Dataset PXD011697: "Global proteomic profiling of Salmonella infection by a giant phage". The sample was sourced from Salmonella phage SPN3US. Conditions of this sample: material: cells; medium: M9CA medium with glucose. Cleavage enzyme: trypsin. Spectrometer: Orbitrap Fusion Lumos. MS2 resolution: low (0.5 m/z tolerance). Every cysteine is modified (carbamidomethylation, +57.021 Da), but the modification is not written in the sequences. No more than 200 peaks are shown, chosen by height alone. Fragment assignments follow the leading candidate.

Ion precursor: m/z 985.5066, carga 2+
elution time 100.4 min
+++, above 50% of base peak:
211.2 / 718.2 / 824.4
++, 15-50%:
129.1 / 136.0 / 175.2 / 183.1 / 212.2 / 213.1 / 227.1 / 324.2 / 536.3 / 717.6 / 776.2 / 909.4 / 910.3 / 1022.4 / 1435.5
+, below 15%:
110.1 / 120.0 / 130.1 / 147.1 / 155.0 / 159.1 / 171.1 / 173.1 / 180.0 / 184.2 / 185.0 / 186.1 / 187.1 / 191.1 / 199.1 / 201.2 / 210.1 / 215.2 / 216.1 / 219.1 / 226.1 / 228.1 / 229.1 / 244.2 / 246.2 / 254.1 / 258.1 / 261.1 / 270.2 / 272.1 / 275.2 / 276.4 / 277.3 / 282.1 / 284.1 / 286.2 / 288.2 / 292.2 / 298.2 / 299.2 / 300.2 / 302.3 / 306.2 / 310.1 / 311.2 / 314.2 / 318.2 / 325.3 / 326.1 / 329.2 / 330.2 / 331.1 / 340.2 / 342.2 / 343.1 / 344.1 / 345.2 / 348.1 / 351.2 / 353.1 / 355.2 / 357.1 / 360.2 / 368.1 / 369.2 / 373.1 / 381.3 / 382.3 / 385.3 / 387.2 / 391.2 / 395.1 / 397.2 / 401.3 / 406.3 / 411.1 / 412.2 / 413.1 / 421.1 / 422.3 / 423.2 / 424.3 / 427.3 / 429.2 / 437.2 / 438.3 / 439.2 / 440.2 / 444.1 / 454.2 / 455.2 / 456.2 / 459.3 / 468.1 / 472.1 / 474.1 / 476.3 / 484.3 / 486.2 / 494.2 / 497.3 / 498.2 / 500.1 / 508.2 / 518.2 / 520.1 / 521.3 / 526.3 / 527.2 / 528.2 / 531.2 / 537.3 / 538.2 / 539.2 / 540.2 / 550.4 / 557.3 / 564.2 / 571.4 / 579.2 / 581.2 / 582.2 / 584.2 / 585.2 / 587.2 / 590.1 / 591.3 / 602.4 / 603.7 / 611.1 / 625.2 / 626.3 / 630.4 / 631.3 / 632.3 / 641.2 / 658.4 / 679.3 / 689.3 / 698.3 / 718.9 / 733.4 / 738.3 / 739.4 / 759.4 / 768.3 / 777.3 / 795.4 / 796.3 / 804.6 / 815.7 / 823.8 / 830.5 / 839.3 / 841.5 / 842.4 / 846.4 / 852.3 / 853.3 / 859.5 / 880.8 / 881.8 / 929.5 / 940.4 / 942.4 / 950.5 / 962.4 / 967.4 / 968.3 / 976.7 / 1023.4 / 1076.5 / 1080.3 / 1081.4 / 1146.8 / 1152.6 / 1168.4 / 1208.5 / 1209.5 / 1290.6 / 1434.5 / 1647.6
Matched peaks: 136.0: immonium Y; 175.2: y1; 183.1: a2; 211.2: b2; 306.2: b3-H2O; 324.2: b3; 345.2: y3; 421.1: b4; 459.3: y4; 518.2: b5-H2O; 536.3: b5; 590.1: y5; 689.3: y6; 718.2: y13++; 823.8: y15++; 852.3: y7; 909.4: y8; 1022.4: y9; 1023.4: y9 iso1; 1208.5: y11; 1434.5: y13
Match: LPIPDPEGELGYVMNAVR [99%]
Calculated monoisotopic mass: 1968.9979 Da
Cleavages seen: 13 of 17
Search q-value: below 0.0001
Precursor neutral mass: 1968.999 Da
Order taken from the database: L1-P2, P6-E7, G8-E9, A16-V17